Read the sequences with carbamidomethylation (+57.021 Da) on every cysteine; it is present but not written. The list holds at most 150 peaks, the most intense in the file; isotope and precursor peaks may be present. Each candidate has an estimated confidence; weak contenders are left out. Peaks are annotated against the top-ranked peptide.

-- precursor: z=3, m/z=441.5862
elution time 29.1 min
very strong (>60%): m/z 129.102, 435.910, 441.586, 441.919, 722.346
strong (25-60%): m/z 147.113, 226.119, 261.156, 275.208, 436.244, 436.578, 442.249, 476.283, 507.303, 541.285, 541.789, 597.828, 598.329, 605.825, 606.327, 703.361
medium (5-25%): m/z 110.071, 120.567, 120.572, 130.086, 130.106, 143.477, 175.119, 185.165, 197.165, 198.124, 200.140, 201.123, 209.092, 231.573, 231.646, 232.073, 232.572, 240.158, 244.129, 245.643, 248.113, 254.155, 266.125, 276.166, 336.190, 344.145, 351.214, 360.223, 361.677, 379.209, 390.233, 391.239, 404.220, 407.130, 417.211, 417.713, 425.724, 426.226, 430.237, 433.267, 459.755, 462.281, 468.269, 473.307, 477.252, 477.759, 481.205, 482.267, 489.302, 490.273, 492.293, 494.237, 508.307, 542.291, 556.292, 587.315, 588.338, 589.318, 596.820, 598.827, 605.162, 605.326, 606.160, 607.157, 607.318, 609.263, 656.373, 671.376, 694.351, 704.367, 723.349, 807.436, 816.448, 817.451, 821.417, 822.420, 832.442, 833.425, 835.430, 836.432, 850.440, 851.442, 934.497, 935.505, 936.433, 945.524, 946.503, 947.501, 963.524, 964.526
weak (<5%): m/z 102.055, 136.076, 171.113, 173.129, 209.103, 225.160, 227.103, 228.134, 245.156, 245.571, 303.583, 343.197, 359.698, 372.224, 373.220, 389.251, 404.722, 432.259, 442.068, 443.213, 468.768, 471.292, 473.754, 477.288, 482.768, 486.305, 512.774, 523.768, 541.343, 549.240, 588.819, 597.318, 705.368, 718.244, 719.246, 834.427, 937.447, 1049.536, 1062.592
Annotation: [(147.113, "y1 +K"), (261.156, "y2 +N"), (360.223, "y3 +V"), (473.307, "y4 +I"), (588.338, "y5 +D"), (703.361, "y6 +D"), (816.448, "y7 +I"), (477.252, "y8²⁺ +H"), (512.774, "y9²⁺ +A"), (541.285, "y10²⁺ +G"), (597.828, "y11²⁺ +I"), (507.303, "b5"), (254.155, "b5²⁺"), (850.440, "b8 +IDD"), (425.724, "b8²⁺"), (963.524, "b9 +I"), (482.267, "b9²⁺"), (1062.592, "b10 +V"), (588.819, "b11²⁺ +N"), (129.102, "y1-H2O"), (130.086, "y1-NH3"), (244.129, "y2-NH3"), (343.197, "y3-NH3"), (589.318, "y11-NH3²⁺"), (225.160, "b2-NH3"), (490.273, "b5-NH3"), (245.643, "b5-NH3²⁺"), (359.698, "b7-NH3²⁺"), (417.211, "b8-NH3²⁺"), (946.503, "b9-NH3"), (473.754, "b9-NH3²⁺"), (435.910, "parent-NH3³⁺"), (441.586, "parent³⁺"), (171.113, "int IG"), (209.103, "int AH"), (266.125, "int GAH"), (344.145, "int IDD"), (379.209, "int IGAH"), (443.213, "int DDIV"), (481.205, "int HIDD"), (110.071, "imm(H)"), (130.106, "y1-H2O 13C"), (417.713, "b8-NH3²⁺ 13C"), (426.226, "b8²⁺ 13C"), (436.244, "parent-NH3³⁺ 13C"), (436.578, "parent-NH3³⁺ 13C2"), (441.919, "parent³⁺ 13C"), (442.249, "parent³⁺ 13C2"), (482.768, "b9²⁺ 13C"), (508.307, "b5 13C"), (541.789, "y10²⁺ 13C"), (542.291, "y10²⁺ 13C2"), (598.329, "y11²⁺ 13C"), (598.827, "y11²⁺ 13C2"), (704.367, "y6 13C"), (705.368, "y6 13C2"), (817.451, "y7 13C"), (851.442, "b8 13C"), (947.501, "b9-NH3 13C"), (964.526, "b9 13C")]
Candidates:
  KIGAHIDDIVNK, 0.99
Molecular formula: C58H99N17O18; Monoisotopic mass: 1321.7354 Da; Mass error: +1.0 ppm; Bond coverage: 11 of 11; Source protein: Condensin complex subunit dpy-26 (dpy-26, G5EGE9); Protein's organism: Caenorhabditis elegans; Observed mass: 1321.737 Da; Specificity: one end was not made by the enzyme; Order not shown by the fragments: none

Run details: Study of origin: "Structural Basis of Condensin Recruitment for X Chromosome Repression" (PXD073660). This one is from Caenorhabditis elegans. Protein cleavage by trypsin. The measurements were made on Orbitrap Ascend.